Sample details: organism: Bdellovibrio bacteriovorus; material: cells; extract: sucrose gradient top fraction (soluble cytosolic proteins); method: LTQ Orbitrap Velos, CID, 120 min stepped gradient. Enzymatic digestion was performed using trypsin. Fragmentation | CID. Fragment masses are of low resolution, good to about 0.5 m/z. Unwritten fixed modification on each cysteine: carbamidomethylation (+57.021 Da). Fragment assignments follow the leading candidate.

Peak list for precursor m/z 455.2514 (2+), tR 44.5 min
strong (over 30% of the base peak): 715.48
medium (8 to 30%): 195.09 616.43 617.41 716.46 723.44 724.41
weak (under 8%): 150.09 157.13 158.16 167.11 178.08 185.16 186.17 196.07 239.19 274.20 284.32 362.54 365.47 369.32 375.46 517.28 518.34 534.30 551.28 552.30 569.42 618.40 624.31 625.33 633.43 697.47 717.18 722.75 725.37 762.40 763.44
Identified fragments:
* 167.11 = a2
* 178.08 = b2-NH3
* 195.09 = b2
* 715.48 = y6
* 716.46 = y6 iso1
* 763.44 = b7
Candidate: GHPWTLAK
Probability correct: 0.95
PTMs: none
Molecular formula: C43H64N12O10
Calculated monoisotopic mass: 908.4868 Da
Mass error: +1.5 ppm
Intensity explained: 63%
Bond coverage: 2 of 7
Precursor neutral mass: 908.488 Da
Residues the ladder does not order: G1-H2, P3-A7